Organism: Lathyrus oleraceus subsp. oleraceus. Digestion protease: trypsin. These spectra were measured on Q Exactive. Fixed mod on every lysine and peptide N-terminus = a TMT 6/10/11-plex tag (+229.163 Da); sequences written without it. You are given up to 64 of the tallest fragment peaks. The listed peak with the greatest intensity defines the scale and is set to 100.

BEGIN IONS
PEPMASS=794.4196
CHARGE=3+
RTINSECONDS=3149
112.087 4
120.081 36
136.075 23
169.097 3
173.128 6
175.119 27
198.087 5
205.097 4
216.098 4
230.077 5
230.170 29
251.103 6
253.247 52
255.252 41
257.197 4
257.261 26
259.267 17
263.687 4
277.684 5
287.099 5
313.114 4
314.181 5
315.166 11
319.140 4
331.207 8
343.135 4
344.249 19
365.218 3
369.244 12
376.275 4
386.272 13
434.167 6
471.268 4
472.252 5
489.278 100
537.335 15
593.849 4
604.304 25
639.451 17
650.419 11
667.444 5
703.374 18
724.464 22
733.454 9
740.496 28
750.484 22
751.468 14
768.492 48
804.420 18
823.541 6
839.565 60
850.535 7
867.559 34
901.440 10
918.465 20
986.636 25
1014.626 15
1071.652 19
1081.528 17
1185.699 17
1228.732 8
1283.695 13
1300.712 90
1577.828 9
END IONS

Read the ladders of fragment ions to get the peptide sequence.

Precursor neutral mass is 2380.237 Da (m/z 794.4196, charge state 3+).

Start at 19.018 (water plus a proton) and follow the y series from the C-terminus:
y1 175.119: +156.101 = R
y? 331.207: +156.088 = a gap that could be R, or G + V
y? 489.278: +158.071 = a gap that could be A + S, or G + T
y? 604.304: +115.026 = D
y? 703.374: +99.070 = V
y? 804.420: +101.046 = T
y? 918.465: +114.045 = N
y? 1081.528: +163.063 = Y
Final y -> MH+: 1299.72 = unidentified residues

We read the b series from the N-terminus, starting from a proton (1.007):
b1 386.272: +385.265 = R with the terminal +229.16
b? 667.444: +281.172 = unidentified residues
b? 768.492: +101.048 = T
b? 867.559: +99.067 = V
b? 1014.626: +147.067 = F
b? 1071.652: +57.026 = G
b? 1185.699: +114.047 = N
b? 1300.712: +115.013 = D
b? 1577.828: +277.116 = a gap that could be N + Y

The steps fix R<gap 281.172>TVFGNDYNTVD<gap 158.071><gap 156.088>R, where a mass stands for residues that they leave open.

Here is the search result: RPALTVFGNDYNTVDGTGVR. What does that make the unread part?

281.172: PAL, 281.174 by calculation
158.071: GT, 158.069 by calculation
156.088: GV, 156.090 by calculation
Its calculated mass is 2380.234 Da, and the precursor gives 2380.237.

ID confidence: 99%
Matched peaks:
ion	m/z
imm(R-NH3)	112.087
imm(F)	120.081
imm(Y)	136.075
internal PA	169.097
y1	175.119
internal NT-H2O	198.087
internal FG	205.097
internal NT	216.098
internal ND	230.077
intact tag	230.170
b3(2+)	277.684
internal GND	287.099
y3-NH3	314.181
internal NTV	315.166
internal FGN	319.140
y3	331.207
b1	386.272
internal FGND	434.167
y5-H2O	471.268
y5-NH3	472.252
y5	489.278
b3-NH3	537.335
y6	604.304
a4	639.451
b4-NH3	650.419
b4	667.444
y7	703.374
a5	740.496
b5-H2O	750.484
b5-NH3	751.468
b5	768.492
y8	804.420
a6	839.565
b6-NH3	850.535
b6	867.559
y9-NH3	901.440
y9	918.465
a7	986.636
b7	1014.626
b8	1071.652
y10	1081.528
b9	1185.699
b10-NH3	1283.695
b10	1300.712
b12	1577.828